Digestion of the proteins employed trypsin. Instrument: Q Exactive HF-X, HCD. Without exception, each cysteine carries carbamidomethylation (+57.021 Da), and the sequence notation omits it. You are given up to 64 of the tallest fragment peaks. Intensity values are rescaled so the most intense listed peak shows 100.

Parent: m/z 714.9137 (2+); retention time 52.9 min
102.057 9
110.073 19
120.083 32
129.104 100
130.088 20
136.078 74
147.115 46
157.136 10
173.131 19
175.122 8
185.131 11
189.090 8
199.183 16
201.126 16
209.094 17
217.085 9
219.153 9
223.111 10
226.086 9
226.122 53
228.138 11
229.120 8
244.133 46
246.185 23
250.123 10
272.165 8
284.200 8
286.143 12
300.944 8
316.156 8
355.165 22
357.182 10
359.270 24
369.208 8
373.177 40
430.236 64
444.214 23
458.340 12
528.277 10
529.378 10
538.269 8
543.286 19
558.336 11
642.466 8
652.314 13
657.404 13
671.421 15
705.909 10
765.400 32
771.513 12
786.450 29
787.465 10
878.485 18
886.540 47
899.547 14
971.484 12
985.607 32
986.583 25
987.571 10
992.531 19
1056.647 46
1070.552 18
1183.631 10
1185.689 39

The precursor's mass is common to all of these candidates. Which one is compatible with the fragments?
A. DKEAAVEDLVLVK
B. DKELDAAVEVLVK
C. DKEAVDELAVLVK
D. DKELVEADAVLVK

C: DKEAVDELAVLVK. Tally of matched b and y ions: 13 for A, 11 for B, 17 for C and 12 for D.

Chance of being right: 0.99
What each peak is: Imm-E at 102.057, y1-H2O at 129.104, y1-NH3 at 130.088, y1 at 147.115, int. LA-CO at 157.136, int. LA at 185.131, b2-H2O at 226.122, b2 at 244.133, y2 at 246.185, int. LAV at 284.200, int. AVD at 286.143, b3-H2O at 355.165, y3 at 359.270, b3 at 373.177, b4 at 444.214, y4 at 458.340, y5 at 529.378, b5 at 543.286, y6 at 642.466, precursor-H2O^2+ at 705.909, y7 at 771.513, y8 at 886.540, b9 at 971.484, y9 at 985.607, y10 at 1056.647, b10 at 1070.552, b11 at 1183.631, y11 at 1185.689